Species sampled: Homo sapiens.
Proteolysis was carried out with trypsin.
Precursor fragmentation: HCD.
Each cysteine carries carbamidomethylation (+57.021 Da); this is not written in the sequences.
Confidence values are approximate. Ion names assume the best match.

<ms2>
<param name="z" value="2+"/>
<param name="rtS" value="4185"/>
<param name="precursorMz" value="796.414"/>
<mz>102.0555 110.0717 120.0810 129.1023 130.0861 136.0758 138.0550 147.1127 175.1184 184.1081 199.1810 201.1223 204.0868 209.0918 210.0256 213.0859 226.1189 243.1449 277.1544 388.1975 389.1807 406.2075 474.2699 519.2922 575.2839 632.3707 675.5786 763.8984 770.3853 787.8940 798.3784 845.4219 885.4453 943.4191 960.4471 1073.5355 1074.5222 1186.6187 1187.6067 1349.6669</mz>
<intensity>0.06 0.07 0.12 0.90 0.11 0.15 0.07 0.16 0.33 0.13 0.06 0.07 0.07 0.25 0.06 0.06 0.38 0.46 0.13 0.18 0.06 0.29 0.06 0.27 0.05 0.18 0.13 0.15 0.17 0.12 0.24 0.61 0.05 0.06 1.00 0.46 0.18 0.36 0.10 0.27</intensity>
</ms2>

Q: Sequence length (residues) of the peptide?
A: 14 residues.

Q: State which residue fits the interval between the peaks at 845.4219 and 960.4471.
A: Delta = 115.0252; match: asparagine (N) with deamidation (residue mass 115.0269).

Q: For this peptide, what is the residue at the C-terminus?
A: R, arginine.

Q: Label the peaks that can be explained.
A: y(1) 175.1184, y(5) 575.2839, y(8) 845.4219, y(9) 960.4471, y(10) 1073.5355, y(11) 1186.6187, y(12) 1349.6669, b(2) 243.1449, b(3) 406.2075, b(4) 519.2922, b(5) 632.3707, y(7)-H2O 770.3853, y(9)-NH3 943.4191, b(2)-NH3 226.1189, b(3)-H2O 388.1975, b(3)-NH3 389.1807, precursor-NH3^2+ 787.8940, internal YL 277.1544, immonium Y 136.0758

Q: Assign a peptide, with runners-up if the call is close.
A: NKYLIN[+0.9840]GVNANNTR 99%

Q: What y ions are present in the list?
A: y1, y5, y8, y9, y10, y11 and y12.

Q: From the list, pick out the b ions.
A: b2, b3, b4 and b5.